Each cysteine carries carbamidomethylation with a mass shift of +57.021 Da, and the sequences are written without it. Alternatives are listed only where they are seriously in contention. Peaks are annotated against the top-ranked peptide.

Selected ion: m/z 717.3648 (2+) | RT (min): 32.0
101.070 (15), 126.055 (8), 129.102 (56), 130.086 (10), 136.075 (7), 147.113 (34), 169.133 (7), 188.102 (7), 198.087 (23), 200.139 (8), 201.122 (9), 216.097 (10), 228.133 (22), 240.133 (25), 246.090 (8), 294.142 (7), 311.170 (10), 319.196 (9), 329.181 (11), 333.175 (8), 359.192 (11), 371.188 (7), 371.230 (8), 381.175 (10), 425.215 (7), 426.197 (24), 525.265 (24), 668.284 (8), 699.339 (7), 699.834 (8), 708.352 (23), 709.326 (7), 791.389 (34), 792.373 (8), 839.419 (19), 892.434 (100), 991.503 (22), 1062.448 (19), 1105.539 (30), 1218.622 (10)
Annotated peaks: 147.113 [y1]; 319.196 [y3]; 791.389 [y7]; 892.434 [y8]; 991.503 [y9]; 1105.539 [y10]; 1218.622 [y11]; 216.097 [b2]; 329.181 [b3]; 129.102 [y1-H2O]; 130.086 [y1-NH3]; 200.139 [y2-H2O]; 201.122 [y2-NH3]; 198.087 [b2-H2O]; 311.170 [b3-H2O]; 425.215 [b4-H2O]; 426.197 [b4-NH3]; 525.265 [b5-NH3]; 101.070 [a1]; 188.102 [a2]; 708.352 [p-H2O 2+]; 228.133 [int LN]
Best match: QSLNVTSEQQTAK (99%)
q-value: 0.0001
From protein: F-actin-capping protein subunit alpha (MEDL_67279, A0A8S3VLQ5)
Protein positions: 216-228
Organism: Mytilus edulis
Observed mass: 1432.715 Da

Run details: Species of origin: Mytilus edulis. The sample: material: digestive gland mitochondria; extract: phosphoprotein enrichment; treatment: hypoxia-reoxygenation (10 min anoxia, 15 min reoxygenation). Digestion: trypsin. The mass spectrometer was Q Exactive.